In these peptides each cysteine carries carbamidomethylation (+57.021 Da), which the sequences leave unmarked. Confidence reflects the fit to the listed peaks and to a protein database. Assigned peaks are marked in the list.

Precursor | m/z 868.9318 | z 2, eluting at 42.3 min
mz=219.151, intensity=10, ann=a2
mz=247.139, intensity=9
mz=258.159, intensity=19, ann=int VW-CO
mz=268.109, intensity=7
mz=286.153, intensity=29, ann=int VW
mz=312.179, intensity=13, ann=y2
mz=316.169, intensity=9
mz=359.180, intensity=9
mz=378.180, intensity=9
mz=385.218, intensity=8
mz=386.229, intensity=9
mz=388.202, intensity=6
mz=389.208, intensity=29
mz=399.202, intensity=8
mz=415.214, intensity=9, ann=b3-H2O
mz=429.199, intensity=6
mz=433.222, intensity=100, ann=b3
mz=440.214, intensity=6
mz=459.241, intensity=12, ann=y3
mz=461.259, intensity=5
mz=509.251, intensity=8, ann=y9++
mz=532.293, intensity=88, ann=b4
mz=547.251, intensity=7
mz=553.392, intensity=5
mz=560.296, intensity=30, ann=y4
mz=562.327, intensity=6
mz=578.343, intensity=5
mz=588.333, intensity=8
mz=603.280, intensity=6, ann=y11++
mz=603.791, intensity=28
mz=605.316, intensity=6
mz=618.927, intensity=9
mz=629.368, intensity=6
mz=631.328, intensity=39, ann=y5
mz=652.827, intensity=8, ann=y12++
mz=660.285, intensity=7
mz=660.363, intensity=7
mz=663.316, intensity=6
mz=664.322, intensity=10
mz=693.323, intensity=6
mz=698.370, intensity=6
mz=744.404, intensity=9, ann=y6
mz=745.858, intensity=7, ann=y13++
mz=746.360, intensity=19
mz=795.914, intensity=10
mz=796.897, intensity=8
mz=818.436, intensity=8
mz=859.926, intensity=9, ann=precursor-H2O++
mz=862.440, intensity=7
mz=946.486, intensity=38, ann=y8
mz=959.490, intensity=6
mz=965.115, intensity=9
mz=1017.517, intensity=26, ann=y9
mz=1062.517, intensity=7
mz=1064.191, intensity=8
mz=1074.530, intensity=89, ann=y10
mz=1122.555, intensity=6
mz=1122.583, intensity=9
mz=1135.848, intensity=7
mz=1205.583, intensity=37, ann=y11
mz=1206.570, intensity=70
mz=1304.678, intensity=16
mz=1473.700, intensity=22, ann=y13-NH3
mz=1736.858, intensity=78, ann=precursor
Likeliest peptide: FVWVMGADSLATFHR
Estimated probability: 0.99
Formula: C81H117N21O20S; Intensity explained: 61%; Cleavages seen: 11 of 14; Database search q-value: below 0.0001; Residues the ladder does not order: F1-V2, D8-S9, H14-R15

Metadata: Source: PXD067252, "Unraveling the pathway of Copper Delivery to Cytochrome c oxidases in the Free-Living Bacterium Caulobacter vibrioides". Derived from Caulobacter vibrioides NA1000. The sample: strain: NA1000; material: whole cells. The proteins had been digested by trypsin. The mass spectrometer was timsTOF Pro.